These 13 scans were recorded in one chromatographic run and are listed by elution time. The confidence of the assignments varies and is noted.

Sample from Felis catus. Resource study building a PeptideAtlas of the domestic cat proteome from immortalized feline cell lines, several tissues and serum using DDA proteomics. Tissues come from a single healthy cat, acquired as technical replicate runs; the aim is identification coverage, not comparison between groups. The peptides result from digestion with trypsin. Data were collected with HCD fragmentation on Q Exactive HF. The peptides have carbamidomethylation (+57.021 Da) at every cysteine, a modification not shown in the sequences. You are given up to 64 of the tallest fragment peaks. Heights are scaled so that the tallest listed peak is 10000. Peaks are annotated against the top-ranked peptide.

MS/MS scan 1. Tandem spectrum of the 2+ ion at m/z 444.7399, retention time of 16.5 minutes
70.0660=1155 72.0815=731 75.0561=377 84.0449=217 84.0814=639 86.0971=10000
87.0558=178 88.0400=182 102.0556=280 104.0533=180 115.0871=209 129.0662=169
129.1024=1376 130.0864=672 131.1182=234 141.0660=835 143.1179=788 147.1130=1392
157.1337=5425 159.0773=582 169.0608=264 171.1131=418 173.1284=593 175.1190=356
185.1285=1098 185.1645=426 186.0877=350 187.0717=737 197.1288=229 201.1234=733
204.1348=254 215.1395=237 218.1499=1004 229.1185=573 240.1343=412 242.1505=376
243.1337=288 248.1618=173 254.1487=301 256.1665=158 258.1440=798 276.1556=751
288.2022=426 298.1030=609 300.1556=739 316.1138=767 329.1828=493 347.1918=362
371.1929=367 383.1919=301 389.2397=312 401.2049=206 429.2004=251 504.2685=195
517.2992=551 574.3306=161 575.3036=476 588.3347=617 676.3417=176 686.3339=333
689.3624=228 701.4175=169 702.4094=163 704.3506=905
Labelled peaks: 147.1130 is y1 +K; 276.1556 is y2 +E; 389.2397 is y3 +I; 504.2685 is y4 +D; 575.3036 is y5 +A; 704.3506 is y6 +E; 185.1285 is b2 +AI; 129.1024 is y1-H2O; 130.0864 is y1-NH3; 258.1440 is y2-H2O; 686.3339 is y6-H2O; 157.1337 is a2; 201.1234 is internal DI-CO; 215.1395 is internal IE-CO; 229.1185 is internal DI; 243.1337 is internal IE; 298.1030 is internal EAD-H2O; 316.1138 is internal EAD; 429.2004 is internal IEAD; 84.0449 is Imm-E-H2O; 84.0814 is Imm-K-NH3; 86.0971 is Imm-L/I; 88.0400 is Imm-D; 102.0556 is Imm-E
Peptide: AIEADIEK (0.95)
Modified residues: none
Formula: C38H65N9O15
Calculated mass: 887.4600 Da
Backbone bonds with an ion: 6 of 7
Protein match: 5'-nucleotidase domain containing 3 (NT5DC3, A0ABI7Z662)
Residues: 263-270
Neutral mass: 887.465 Da
Residues whose order the peaks leave open: A1-I2
Likely also present: ADLAAVEAK/2 at m/z 444.25, with 187.0717 is b2; 218.1499 is y2; 300.1556 is b3; 347.1918 is y3; 371.1929 is b4; 517.2992 is y5; 588.3347 is y6; 701.4175 is y7

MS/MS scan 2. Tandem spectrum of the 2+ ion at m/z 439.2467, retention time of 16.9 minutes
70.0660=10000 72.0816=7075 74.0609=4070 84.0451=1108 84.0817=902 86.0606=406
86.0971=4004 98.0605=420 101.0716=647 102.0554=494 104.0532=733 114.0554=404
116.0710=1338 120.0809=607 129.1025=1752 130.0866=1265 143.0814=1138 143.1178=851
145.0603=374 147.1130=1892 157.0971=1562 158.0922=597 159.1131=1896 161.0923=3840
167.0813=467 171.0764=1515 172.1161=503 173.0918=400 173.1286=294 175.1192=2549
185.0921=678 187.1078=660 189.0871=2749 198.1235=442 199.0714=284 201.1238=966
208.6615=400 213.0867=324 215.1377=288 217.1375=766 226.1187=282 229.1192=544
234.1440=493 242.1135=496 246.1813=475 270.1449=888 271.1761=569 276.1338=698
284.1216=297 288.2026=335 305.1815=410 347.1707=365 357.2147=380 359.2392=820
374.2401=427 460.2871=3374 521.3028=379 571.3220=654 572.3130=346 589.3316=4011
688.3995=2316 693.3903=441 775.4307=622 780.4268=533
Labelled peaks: no assignments
Peptide: unidentified
Neutral mass: 876.479 Da
Seems to contain ions of: TSVETALR/2 at m/z 438.75, with 175.1192 is y1; 189.0871 is b2; 288.2026 is y2; 359.2392 is y3; 460.2871 is y4; 589.3316 is y5; 688.3995 is y6; 775.4307 is y7

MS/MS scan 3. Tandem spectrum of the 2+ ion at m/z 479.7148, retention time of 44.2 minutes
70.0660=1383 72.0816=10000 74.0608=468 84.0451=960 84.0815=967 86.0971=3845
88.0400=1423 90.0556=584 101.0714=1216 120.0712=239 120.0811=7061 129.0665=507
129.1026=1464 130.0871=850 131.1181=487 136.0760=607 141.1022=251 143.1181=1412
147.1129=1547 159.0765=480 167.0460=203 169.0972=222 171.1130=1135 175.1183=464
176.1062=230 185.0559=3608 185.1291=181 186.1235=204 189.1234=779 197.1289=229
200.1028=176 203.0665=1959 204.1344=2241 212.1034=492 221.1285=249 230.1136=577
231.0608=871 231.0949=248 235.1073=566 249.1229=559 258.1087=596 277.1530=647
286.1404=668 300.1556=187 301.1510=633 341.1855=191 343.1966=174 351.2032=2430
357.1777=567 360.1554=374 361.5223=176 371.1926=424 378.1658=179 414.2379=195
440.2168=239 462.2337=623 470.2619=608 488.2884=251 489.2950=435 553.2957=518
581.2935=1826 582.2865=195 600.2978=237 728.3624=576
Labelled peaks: 147.1129 is y1 +K; 204.1344 is y2 +G; 351.2032 is y3 +F; 581.2935 is y5 +TE; 728.3624 is y6 +F; 231.0608 is b2 +DD; 129.1026 is y1-H2O; 130.0871 is y1-NH3; 186.1235 is y2-H2O; 462.2337 is y4-H2O; 88.0400 is a1; 203.0665 is a2; 360.1554 is internal FTE-H2O; 378.1658 is internal FTE; 74.0608 is Imm-T; 84.0451 is Imm-E-H2O; 84.0815 is Imm-K-NH3; 120.0811 is Imm-F
Peptide: DDFTEFGK (0.85)
Modified residues: none
Formula: C43H59N9O16
Calculated mass: 957.4080 Da
Backbone bonds with an ion: 5 of 7
Protein match: Eukaryotic translation initiation factor 3 subunit J (EIF3J, A0ABI8A955)
Residues: 152-159
Neutral mass: 957.415 Da
Residues whose order the peaks leave open: T4-E5

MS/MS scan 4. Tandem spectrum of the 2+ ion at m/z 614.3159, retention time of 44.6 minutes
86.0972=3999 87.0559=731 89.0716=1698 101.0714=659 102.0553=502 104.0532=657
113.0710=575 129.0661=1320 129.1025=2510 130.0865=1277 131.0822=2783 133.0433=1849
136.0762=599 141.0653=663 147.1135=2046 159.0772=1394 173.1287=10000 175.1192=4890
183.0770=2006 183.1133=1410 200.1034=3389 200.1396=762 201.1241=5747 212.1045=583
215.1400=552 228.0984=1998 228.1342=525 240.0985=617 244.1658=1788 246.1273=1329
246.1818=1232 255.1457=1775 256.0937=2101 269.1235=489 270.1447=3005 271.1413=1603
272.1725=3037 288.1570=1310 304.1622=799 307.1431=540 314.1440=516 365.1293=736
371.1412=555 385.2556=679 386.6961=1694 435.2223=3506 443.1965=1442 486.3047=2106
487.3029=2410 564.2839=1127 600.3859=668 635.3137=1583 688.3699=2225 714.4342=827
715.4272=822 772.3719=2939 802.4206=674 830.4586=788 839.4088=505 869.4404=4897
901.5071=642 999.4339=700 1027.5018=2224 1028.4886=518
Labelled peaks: 175.1192 is y1 +R; 304.1622 is y2 +E; 386.6961 is y6^2+; 869.4404 is y7 +P; 435.2223 is y7^2+; 1027.5018 is y9 +SA; 201.1241 is b2 +SL; 288.1570 is b3 +S; 183.1133 is b2-H2O; 270.1447 is b3-H2O; 173.1287 is a2; 131.0822 is internal SA-CO; 141.0653 is internal SA-H2O; 159.0772 is internal SA; 86.0972 is Imm-L/I; 102.0553 is Imm-E
Peptide: SLSAPPELEER (0.90)
Modified residues: none
Formula: C52H86N14O20
Calculated mass: 1226.6143 Da
Backbone bonds with an ion: 6 of 10
Protein match: Rap-GAP domain-containing protein (TSC2, A0ABI7W984)
Residues: 538-548
Neutral mass: 1226.617 Da
Residues whose order the peaks leave open: S1-L2, P6-E9

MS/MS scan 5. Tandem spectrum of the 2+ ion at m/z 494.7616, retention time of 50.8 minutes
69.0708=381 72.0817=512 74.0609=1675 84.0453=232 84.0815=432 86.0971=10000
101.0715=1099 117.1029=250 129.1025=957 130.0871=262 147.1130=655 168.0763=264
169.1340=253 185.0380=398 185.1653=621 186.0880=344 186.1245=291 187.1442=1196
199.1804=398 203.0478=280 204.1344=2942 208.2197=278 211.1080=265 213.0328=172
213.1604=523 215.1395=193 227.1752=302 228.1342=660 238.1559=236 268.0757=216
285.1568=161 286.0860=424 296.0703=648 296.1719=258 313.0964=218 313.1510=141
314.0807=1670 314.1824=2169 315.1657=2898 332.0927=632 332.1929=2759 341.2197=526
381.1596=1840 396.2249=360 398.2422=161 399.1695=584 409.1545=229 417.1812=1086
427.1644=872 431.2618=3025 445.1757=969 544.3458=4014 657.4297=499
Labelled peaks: no assignments
Peptide: none found
Neutral mass: 987.509 Da

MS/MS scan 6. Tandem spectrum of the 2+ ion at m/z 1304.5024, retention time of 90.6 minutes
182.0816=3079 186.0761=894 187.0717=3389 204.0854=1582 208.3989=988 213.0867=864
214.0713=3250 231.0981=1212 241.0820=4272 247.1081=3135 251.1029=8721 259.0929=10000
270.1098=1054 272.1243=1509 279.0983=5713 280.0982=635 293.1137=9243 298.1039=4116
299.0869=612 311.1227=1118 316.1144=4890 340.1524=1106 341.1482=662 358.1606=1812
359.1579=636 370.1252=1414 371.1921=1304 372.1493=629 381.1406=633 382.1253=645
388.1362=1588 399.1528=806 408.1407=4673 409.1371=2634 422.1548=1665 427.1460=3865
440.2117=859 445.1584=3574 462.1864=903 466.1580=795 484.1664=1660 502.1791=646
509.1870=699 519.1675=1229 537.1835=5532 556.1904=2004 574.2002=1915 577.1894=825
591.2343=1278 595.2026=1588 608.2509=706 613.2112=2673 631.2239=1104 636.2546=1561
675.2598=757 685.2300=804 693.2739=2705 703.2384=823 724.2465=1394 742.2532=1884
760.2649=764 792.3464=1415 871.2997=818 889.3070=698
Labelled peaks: no assignments
Peptide: no peptide assigned
Neutral mass: 2606.990 Da

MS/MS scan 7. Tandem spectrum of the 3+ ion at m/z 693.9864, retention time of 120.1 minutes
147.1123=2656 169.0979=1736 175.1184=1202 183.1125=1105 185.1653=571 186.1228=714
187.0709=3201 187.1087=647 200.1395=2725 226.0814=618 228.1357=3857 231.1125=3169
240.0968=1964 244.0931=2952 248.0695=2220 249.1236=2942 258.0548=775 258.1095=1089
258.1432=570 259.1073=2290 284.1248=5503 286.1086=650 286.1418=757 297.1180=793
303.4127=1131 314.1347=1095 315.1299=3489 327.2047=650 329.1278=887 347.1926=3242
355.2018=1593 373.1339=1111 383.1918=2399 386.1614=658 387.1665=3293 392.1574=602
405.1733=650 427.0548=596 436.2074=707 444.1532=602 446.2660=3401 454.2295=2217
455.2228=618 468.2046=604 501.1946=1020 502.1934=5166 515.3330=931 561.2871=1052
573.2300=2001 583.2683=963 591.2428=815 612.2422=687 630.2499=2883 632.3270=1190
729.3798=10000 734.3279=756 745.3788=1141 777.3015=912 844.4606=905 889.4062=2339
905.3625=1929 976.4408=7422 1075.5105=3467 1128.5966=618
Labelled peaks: no assignments
Peptide: not identified
Neutral mass: 2078.937 Da

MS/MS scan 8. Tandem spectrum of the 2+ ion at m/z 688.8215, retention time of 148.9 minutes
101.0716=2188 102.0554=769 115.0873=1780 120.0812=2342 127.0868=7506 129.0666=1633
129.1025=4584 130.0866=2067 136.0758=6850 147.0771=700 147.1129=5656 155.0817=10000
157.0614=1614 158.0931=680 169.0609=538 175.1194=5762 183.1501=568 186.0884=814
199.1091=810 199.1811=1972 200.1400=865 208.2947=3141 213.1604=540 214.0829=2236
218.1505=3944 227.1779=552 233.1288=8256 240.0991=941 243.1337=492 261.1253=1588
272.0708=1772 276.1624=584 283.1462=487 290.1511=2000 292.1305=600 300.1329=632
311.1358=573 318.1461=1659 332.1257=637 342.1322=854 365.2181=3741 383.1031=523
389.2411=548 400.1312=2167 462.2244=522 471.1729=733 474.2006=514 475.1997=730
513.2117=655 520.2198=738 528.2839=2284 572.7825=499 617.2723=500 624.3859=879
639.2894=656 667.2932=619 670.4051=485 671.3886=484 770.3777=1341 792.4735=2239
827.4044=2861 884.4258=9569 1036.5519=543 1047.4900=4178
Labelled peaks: no assignments
Peptide: none found
Neutral mass: 1375.628 Da

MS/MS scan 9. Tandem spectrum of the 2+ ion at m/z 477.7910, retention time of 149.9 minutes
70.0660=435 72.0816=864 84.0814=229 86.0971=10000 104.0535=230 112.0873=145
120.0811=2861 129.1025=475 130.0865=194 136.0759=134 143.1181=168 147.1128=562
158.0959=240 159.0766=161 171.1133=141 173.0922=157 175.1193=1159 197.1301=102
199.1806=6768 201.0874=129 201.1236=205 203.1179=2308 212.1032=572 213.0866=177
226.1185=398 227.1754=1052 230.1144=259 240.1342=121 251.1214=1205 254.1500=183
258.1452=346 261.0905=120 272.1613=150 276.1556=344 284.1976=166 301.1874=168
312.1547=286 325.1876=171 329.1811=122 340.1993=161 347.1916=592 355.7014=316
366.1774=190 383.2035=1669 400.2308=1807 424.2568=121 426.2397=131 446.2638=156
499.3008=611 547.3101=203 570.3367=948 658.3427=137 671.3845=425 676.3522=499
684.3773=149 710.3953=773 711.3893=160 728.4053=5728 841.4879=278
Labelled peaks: no assignments
Peptide: none found
Neutral mass: 953.567 Da

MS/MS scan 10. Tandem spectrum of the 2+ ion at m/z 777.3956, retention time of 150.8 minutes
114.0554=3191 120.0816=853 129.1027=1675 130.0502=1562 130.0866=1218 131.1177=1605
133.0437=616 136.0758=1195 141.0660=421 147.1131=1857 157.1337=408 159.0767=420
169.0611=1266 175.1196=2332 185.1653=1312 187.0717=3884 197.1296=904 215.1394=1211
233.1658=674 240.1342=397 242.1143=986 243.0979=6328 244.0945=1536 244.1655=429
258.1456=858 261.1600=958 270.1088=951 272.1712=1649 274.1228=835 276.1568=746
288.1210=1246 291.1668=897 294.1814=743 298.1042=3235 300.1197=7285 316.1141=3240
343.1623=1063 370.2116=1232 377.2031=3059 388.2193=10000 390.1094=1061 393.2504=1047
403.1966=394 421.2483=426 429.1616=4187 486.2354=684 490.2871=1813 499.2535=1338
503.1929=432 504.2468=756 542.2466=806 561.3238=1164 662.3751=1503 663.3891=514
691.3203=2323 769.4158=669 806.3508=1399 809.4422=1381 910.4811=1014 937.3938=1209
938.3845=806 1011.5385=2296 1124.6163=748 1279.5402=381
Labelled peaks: no assignments
Peptide: no peptide assigned
Neutral mass: 1552.777 Da

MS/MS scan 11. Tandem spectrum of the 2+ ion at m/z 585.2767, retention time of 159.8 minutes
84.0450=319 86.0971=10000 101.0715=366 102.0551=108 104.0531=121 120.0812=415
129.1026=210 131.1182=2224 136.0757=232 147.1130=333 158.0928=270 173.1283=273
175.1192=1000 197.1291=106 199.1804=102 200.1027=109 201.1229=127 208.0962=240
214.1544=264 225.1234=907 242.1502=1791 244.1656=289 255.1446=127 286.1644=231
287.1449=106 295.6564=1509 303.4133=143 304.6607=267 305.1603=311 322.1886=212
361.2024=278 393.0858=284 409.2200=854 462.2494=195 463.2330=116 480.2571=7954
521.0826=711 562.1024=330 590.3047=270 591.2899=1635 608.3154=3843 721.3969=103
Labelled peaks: no assignments
Peptide: unidentified
Neutral mass: 1168.539 Da

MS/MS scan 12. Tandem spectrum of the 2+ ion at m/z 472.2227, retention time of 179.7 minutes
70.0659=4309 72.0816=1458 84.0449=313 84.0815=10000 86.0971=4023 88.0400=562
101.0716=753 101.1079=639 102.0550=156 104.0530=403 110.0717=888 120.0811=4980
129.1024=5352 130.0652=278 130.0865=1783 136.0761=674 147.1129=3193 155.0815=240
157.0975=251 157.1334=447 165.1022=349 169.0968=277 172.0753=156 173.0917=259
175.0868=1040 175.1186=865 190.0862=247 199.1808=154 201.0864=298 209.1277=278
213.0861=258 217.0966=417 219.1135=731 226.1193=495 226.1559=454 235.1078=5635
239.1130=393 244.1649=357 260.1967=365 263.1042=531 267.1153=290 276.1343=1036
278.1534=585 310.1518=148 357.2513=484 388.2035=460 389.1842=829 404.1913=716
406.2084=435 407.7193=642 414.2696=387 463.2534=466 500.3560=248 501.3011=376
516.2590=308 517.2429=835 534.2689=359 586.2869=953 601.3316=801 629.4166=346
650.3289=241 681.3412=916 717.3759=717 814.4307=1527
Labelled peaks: 147.1129 is y1 +K; 278.1534 is y2 +M; 406.2084 is y3 +Q; 534.2689 is y4 +Q; 681.3412 is y5 +F; 263.1042 is b2 +DF; 129.1024 is y1-H2O; 130.0865 is y1-NH3; 388.2035 is y3-H2O; 389.1842 is y3-NH3; 516.2590 is y4-H2O; 517.2429 is y4-NH3; 88.0400 is a1; 235.1078 is a2; 404.1913 is internal FQQ; 84.0449 is Imm-Q-NH3; 84.0815 is Imm-K-NH3; 101.0716 is Imm-Q; 101.1079 is Imm-K; 104.0530 is Imm-M; 120.0811 is Imm-F
Peptide: DFFQQMK (0.85)
Modified residues: none
Formula: C43H62N10O12S
Calculated mass: 942.4269 Da
Backbone bonds with an ion: 5 of 6
Protein match: Glyoxylate and hydroxypyruvate reductase (GRHPR, A0ABI7WNE2)
Residues: 327-333
Neutral mass: 942.431 Da
Residues whose order the peaks leave open: D1-F2

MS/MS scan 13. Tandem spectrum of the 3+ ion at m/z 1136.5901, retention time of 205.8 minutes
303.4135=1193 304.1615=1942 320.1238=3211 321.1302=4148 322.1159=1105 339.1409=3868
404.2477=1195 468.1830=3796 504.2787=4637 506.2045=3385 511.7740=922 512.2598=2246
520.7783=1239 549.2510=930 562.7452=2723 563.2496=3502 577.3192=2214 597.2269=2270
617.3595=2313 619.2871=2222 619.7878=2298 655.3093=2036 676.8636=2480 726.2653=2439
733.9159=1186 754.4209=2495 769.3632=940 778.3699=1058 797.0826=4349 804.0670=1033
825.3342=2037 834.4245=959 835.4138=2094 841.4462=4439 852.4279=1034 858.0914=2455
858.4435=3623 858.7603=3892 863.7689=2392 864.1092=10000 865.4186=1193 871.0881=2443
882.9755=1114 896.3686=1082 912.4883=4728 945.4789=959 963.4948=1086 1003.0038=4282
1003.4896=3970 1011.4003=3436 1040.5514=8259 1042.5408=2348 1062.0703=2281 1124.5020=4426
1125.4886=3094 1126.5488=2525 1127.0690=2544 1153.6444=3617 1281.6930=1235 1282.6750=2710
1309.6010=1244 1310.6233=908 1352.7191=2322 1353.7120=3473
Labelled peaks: no assignments
Peptide: no confident match
Neutral mass: 3406.748 Da